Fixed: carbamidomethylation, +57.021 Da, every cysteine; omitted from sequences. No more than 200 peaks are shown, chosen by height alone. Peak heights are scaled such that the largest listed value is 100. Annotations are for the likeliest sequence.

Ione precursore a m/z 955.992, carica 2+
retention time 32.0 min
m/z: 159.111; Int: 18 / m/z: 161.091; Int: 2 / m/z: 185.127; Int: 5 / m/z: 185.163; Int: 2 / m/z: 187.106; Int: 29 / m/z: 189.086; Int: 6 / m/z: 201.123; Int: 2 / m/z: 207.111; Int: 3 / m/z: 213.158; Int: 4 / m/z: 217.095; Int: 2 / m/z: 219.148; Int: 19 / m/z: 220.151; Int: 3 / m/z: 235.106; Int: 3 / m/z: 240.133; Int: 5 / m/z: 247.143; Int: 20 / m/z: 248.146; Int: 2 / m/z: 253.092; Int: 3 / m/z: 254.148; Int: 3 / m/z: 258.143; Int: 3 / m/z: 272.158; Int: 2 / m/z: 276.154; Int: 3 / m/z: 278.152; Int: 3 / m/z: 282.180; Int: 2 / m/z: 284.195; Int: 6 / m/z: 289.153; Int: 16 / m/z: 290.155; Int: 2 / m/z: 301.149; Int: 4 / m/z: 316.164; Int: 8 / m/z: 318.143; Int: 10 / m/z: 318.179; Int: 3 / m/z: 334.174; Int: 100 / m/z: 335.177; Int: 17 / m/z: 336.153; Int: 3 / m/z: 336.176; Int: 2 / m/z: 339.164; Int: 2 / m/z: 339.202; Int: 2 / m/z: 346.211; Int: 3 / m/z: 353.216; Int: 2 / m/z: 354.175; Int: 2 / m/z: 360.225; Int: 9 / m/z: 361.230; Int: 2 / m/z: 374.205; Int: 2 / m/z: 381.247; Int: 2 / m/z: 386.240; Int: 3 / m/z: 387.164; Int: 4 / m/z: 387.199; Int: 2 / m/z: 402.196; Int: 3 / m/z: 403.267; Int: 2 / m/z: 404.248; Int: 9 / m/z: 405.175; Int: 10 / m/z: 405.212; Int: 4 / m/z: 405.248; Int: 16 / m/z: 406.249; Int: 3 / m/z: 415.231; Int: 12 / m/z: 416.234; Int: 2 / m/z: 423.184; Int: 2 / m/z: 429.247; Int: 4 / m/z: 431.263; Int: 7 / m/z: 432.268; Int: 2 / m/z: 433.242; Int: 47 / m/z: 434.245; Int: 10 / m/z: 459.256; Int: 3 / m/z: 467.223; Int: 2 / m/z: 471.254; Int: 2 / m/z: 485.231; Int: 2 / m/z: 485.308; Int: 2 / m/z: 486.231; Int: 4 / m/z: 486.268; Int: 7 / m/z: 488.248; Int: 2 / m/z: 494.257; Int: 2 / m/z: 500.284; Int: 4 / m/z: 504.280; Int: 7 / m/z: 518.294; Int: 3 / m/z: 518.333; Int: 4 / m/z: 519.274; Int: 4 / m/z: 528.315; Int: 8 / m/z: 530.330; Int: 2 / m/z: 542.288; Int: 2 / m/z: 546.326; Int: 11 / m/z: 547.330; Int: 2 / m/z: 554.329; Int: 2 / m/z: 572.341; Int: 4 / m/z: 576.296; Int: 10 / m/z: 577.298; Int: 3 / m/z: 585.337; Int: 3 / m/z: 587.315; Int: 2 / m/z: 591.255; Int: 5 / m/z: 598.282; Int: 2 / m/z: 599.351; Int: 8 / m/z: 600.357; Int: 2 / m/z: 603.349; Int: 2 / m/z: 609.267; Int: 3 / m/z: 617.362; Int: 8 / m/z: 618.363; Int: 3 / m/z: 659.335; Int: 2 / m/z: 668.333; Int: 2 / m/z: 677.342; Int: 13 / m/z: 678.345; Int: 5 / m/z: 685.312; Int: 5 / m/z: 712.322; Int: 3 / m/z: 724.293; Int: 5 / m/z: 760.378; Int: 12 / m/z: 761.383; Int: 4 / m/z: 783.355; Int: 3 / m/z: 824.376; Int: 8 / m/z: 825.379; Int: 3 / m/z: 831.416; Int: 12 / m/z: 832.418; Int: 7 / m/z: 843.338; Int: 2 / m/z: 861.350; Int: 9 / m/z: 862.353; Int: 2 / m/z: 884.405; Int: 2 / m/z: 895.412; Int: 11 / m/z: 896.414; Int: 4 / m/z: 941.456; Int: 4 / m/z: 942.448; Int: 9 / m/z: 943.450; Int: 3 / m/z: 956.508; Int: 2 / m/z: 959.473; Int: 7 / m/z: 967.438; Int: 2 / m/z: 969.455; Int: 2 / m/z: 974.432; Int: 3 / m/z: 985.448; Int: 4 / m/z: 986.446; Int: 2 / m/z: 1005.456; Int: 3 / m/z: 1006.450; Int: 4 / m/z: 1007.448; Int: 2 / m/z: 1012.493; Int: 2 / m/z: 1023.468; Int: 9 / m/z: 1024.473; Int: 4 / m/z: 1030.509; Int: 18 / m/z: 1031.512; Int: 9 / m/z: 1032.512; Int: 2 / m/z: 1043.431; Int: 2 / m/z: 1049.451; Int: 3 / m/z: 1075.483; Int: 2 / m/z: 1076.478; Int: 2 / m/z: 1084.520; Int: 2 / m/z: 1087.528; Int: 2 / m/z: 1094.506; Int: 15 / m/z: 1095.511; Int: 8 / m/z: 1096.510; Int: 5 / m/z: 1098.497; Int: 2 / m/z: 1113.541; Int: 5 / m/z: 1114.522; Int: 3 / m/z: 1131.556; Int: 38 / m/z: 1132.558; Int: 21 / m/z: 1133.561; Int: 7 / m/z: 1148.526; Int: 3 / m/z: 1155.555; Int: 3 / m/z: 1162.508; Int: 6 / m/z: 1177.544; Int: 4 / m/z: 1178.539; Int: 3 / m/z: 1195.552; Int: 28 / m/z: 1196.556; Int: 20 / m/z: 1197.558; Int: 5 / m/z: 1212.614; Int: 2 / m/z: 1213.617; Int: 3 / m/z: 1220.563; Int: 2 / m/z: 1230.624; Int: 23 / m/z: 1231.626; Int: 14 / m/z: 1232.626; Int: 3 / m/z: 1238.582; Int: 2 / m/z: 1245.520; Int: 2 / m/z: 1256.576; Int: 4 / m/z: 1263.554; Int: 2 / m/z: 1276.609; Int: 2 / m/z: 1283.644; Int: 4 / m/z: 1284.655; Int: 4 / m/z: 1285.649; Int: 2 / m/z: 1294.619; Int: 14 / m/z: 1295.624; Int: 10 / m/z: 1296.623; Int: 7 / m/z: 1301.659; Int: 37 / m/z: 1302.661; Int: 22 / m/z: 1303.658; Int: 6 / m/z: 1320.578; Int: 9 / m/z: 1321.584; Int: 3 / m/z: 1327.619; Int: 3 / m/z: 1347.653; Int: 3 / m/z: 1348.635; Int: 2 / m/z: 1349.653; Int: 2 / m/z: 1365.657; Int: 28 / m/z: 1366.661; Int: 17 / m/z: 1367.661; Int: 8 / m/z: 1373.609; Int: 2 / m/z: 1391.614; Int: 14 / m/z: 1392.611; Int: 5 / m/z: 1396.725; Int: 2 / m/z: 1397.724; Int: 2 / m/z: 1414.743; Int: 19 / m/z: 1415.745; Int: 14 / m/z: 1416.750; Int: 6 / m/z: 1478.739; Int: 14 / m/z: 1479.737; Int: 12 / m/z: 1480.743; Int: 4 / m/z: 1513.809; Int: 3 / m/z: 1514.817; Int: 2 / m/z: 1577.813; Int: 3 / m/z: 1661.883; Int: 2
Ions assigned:
a_2: 159.111
int. IA: 185.127
int. VI-CO: 185.163
b_2: 187.106
int. VT: 201.123
int. VI: 213.158
int. VF-CO: 219.148
int. VF-CO+i: 220.151
int. VF: 247.143
int. VF+i: 248.146
int. AVT-H2O: 254.148
y_2-H2O: 258.143
int. AVT: 272.158
y_2: 276.154
int. VIA: 284.195
int. TAQ: 301.149
b_3-H2O: 316.164
b_3: 334.174
b_3+i: 335.177
int. VFV: 346.211
int. FVI: 360.225
int. FVI+i: 361.230
y_3-H2O: 386.240
int. TGDK: 402.196
y_3: 404.248
a_4: 405.248
a_4+i: 406.249
b_4-H2O: 415.231
b_4-H2O+i: 416.234
int. FVIA: 431.263
int. FVIA+i: 432.268
b_4: 433.242
b_4+i: 434.245
a_5: 518.333
y_4: 519.274
b_5-H2O: 528.315
b_5: 546.326
b_5+i: 547.330
y_5: 576.296
y_5+i: 577.298
y_11²⁺: 598.282
b_6-H2O: 599.351
b_6-H2O+i: 600.357
b_6: 617.362
b_6+i: 618.363
y_6-H2O: 659.335
y_6: 677.342
y_6+i: 678.345
y_7-CH4SO: 760.378
y_7-CH4SO+i: 761.383
y_7: 824.376
y_7+i: 825.379
y_8-CH4SO: 831.416
y_8-CH4SO+i: 832.418
y_8: 895.412
y_8+i: 896.414
y_9-CH4SO: 959.473
y_9-H2O: 1005.456
y_9-NH3: 1006.450
y_9-NH3+i: 1007.448
y_9: 1023.468
y_9+i: 1024.473
y_10-CH4SO: 1030.509
y_10-CH4SO+i: 1031.512
y_10-CH4SO+2i: 1032.512
y_10: 1094.506
y_10+i: 1095.511
y_10+2i: 1096.510
y_11-CH4SO: 1131.556
y_11-CH4SO+i: 1132.558
y_11-CH4SO+2i: 1133.561
y_11-H2O: 1177.544
y_11-H2O+i: 1178.539
y_11: 1195.552
y_11+i: 1196.556
y_11+2i: 1197.558
y_12-CH4SO: 1230.624
y_12-CH4SO+i: 1231.626
y_12-CH4SO+2i: 1232.626
y_12-H2O: 1276.609
y_12: 1294.619
y_12+i: 1295.624
y_12+2i: 1296.623
y_13-CH4SO: 1301.659
y_13-CH4SO+i: 1302.661
y_13-CH4SO+2i: 1303.658
y_13-H2O: 1347.653
y_13-NH3: 1348.635
y_13: 1365.657
y_13+i: 1366.661
y_13+2i: 1367.661
y_14-CH4SO: 1414.743
y_14-CH4SO+i: 1415.745
y_14-CH4SO+2i: 1416.750
y_14: 1478.739
y_14+i: 1479.737
y_14+2i: 1480.743
y_15-CH4SO: 1513.809
y_15-CH4SO+i: 1514.817
y_15: 1577.813
Suggested sequence: SVFVIAVTAQAM[Oxidation]TGDKEK
Confidence: very high, 99%
Modified residues: oxidation on M12
Elemental formula: C83H139N21O28S
Theoretical neutral mass: 1909.9819 Da
Share of listed intensity explained: 75%
Cleavages seen: 15 of 17
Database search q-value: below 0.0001
Measured neutral mass: 1909.969 Da
Probable co-eluting peptide: STFSVAGTSTLHDWEM[Oxidation]K (2+), giving b_2 189.086, b_3 336.153, b_4 423.184, y_4 609.267, y_5 724.293, y_6 861.350, y_7 974.432, y_8 1075.483, y_9 1162.508, y_10 1263.554, y_11 1320.578, y_12 1391.614

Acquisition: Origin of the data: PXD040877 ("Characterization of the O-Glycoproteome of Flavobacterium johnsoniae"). The sample is from Flavobacterium johnsoniae UW101. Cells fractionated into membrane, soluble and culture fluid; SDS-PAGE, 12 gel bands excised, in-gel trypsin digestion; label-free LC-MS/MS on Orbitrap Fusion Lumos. The sample: strain: UW101; material: soluble fraction; extract: SDS-PAGE gel bands, trypsin digest. Enzyme used for proteolysis: trypsin. Instrument for these spectra: Orbitrap Fusion Lumos.